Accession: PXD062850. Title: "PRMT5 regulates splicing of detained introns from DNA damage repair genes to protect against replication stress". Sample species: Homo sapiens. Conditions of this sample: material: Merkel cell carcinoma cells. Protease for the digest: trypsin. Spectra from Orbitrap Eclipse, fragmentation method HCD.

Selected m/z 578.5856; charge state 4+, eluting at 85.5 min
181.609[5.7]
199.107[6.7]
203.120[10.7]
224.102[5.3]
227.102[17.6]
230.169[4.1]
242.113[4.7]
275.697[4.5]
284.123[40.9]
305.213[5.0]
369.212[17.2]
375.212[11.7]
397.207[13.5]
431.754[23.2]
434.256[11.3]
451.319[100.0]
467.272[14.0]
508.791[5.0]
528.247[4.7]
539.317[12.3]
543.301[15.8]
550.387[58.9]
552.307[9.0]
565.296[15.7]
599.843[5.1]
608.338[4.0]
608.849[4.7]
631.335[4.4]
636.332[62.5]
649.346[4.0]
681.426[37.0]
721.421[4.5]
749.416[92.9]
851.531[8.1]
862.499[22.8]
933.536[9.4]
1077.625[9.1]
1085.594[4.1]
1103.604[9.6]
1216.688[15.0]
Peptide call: (tmtpro)-EMALLATSLPEGIMVK(tmtpro)
Conf.: 99%
Modified residues: a TMTpro tag on the N-terminus and a TMTpro tag on K16; Calculated mass: 2310.3188 Da; Cleavages seen: 11 of 15; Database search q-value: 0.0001; Source protein: (E3-independent) E2 ubiquitin-conjugating enzyme (UBE2O, Q9C0C9); Protein positions: 961-976; Neutral mass: 2310.313 Da; Residues the ladder does not order: T7-L9, P10-E11, G12-I13
Identified fragments: 199.107 int(PE-CO); 227.102 int(PE); 275.697 y2++; 284.123 int(PEG); 305.213 cleaved tag; 397.207 int(LPEG); 434.256 b1; 451.319 y1; 528.247 int(PEGIM); 539.317 y7++; 550.387 y2; 565.296 b2; 608.338 a3; 636.332 b3; 681.426 y3; 721.421 a4; 749.416 b4; 851.531 y5; 862.499 b5; 933.536 b6; 1077.625 y7; 1103.604 b8-H2O; 1216.688 b9-H2O